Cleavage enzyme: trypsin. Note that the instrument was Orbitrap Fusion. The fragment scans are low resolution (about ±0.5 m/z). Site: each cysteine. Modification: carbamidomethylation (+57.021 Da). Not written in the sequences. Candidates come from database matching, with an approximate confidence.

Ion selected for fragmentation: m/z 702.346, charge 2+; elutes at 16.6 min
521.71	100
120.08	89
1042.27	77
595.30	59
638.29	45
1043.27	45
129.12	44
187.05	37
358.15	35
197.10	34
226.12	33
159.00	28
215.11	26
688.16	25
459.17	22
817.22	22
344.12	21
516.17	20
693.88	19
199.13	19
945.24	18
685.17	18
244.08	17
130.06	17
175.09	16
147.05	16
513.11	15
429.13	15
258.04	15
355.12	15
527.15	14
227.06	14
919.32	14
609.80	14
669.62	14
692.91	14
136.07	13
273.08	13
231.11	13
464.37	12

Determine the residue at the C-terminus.
Lysine, symbol K.

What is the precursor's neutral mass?
By the relation M = (m/z − 1.00728) × 2, M is 1402.677 Da.

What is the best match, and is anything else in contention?
ITFPQEGDSAPNK
Conf.: almost certain

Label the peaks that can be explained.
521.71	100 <y10²⁺>
120.08	89 <F immonium>
1042.27	77 <y10>
595.30	59 <y11²⁺>
638.29	45 <unknown>
1043.27	45 <y10 iso1>
129.12	44 <y1-H2O>
187.05	37 <a2>
358.15	35 <y3>
197.10	34 <b2-H2O>
226.12	33 <unknown>
159.00	28 <unknown>
215.11	26 <b2>
688.16	25 <y7>
459.17	22 <b4>
817.22	22 <y8>
344.12	21 <b3-H2O>
516.17	20 <y5>
693.88	19 <unknown>
199.13	19 <unknown>
945.24	18 <y9>
685.17	18 <unknown>
244.08	17 <y2-NH3>
130.06	17 <unknown>
175.09	16 <unknown>
147.05	16 <y1>
513.11	15 <unknown>
429.13	15 <y4>
258.04	15 <unknown>
355.12	15 <unknown>
527.15	14 <unknown>
227.06	14 <unknown>
919.32	14 <unknown>
609.80	14 <unknown>
669.62	14 <unknown>
692.91	14 <unknown>
136.07	13 <unknown>
273.08	13 <unknown>
231.11	13 <unknown>
464.37	12 <unknown>

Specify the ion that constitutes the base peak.
mz=521.71; ion=y10²⁺; description=the last 10 residues (PQEGDSAPNK), charge 2+

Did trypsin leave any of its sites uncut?
No missed cleavages.

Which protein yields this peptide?
DnaJ protein homolog 1 (DnaJ-1, Q24133, Drosophila melanogaster), residues 211 to 223.